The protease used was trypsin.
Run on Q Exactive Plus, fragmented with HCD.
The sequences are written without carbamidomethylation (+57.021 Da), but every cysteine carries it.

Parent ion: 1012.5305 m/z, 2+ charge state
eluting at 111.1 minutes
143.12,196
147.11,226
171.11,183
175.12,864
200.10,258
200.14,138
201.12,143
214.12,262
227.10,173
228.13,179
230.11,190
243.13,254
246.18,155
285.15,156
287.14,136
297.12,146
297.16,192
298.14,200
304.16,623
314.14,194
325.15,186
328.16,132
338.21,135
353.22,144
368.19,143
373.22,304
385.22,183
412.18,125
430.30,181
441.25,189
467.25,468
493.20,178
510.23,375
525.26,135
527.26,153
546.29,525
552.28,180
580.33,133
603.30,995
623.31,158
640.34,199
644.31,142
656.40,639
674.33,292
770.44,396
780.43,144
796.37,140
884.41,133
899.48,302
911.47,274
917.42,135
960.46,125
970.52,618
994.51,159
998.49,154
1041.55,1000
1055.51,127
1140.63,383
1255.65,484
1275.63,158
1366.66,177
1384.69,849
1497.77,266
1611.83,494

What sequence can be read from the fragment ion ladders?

With a charge of 2+, the precursor at m/z 1012.5305 amounts to 2023.046 Da as a neutral molecule.

The y-ion series, read from the C-terminus, with a start of 19.018 (water plus a proton):
y1 147.11: +128.09 = K
y2 246.18: +99.07 = V
y4 430.30: +184.12 = a gap that could be A + L/I
y6 656.40: +226.10 = a gap that could be E + P
y7 770.44: +114.04 = N
y8 899.48: +129.04 = E
y9 970.52: +71.04 = A
y10 1041.55: +71.03 = A
y11 1140.63: +99.08 = V
y12 1255.65: +115.02 = D
y13 1384.69: +129.04 = E
y14 1497.77: +113.08 = L/I
y15 1611.83: +114.06 = N
Gap between the last y ion and the whole peptide (MH+): 412.22 = a stretch of undetermined residues

b ions read from the N-terminal end; the starting point is a proton (1.007):
b2 200.10: +199.09 = a gap that could be A + Q
b ion 314.14: +114.04 = tentatively N, or G + G
b ion 527.26: +213.12 = a gap that could be G + R, or N + V
b ion 640.34: +113.08 = L/I
b ion 884.41: +244.07 = a gap that could be D + E, or M(+15.99) + P

b 314.14 plus y 1611.83 differs from the neutral mass plus two protons by 99.09 = V

The steps fix (199.09 Da)(114.04 Da)VNLEDVAAEN(226.10 Da)(184.12 Da)VK, where a mass stands for residues that they leave open. I and L are not distinguished.

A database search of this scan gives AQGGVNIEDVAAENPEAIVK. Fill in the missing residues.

Gap 199.09 -> AQ (199.096)
Gap 114.04 -> GG (114.043)
Gap 226.10 -> PE (226.095)
Gap 184.12 -> AI (184.121)
Its calculated mass is 2023.022 Da, and the precursor gives 2023.046.

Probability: 90%
Ion assignments: int(VA-CO) = 143.12 | y1+ = 147.11 | int(VA) = 171.11 | b2+ = 200.10 | int(NI-CO) = 200.14 | int(VN) = 214.12 | int(PE) = 227.10 | int(NI) = 228.13 | int(IE) = 243.13 | y2+ = 246.18 | b4-NH3+ = 297.12 | int(PEA) = 298.14 | b4+ = 314.14 | int(GGVN) = 328.16 | int(AENP) = 412.18 | y4+ = 430.30 | b6-NH3+ = 510.23 | b6+ = 527.26 | b7-NH3+ = 623.31 | b7+ = 640.34 | y6+ = 656.40 | y7+ = 770.44 | b9+ = 884.41 | y8+ = 899.48 | y9+ = 970.52 | y10+ = 1041.55 | y11+ = 1140.63 | y12+ = 1255.65 | y13+ = 1384.69 | y14+ = 1497.77 | y15+ = 1611.83